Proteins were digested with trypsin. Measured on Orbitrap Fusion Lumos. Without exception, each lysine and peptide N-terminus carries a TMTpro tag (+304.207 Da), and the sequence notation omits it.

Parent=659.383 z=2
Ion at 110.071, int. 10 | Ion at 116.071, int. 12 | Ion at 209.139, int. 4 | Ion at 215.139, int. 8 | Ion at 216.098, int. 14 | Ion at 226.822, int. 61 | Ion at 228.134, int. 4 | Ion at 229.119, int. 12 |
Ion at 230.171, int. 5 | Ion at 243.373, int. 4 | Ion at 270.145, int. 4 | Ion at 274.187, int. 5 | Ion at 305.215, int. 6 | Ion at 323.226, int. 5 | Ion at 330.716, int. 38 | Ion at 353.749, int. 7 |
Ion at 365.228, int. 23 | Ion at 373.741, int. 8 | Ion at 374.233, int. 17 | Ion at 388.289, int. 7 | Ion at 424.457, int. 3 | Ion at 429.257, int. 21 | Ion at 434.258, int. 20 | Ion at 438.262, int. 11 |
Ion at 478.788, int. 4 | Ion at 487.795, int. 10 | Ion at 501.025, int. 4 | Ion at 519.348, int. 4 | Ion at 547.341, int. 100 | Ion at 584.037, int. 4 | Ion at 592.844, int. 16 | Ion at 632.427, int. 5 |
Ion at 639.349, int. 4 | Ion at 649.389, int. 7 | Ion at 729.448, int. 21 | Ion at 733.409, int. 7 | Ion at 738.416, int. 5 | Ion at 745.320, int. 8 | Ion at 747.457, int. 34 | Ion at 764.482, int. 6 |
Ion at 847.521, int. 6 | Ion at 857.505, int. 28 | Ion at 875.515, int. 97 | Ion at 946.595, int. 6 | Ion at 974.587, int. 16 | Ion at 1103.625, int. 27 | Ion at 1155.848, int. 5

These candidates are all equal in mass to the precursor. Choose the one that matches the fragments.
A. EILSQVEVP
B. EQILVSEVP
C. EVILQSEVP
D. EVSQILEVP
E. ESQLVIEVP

Result: A, EILSQVEVP. The counts of b and y ions that match are 8 for A, 5 for B, 5 for C, 5 for D and 5 for E.

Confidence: probable
Next best: EVLTQVEVP (outside chance)
Labelled peaks under the best match: y1 116.071; y2 215.139; SQ internal 216.098; QV internal 228.134; VE internal 229.119; intact tag 305.215; b1 434.258; a2 519.348; b2 547.341; a3 632.427; b4-18 729.448; b4 747.457; a5 847.521; b5-18 857.505; b5 875.515; a6 946.595; b6 974.587; b7 1103.625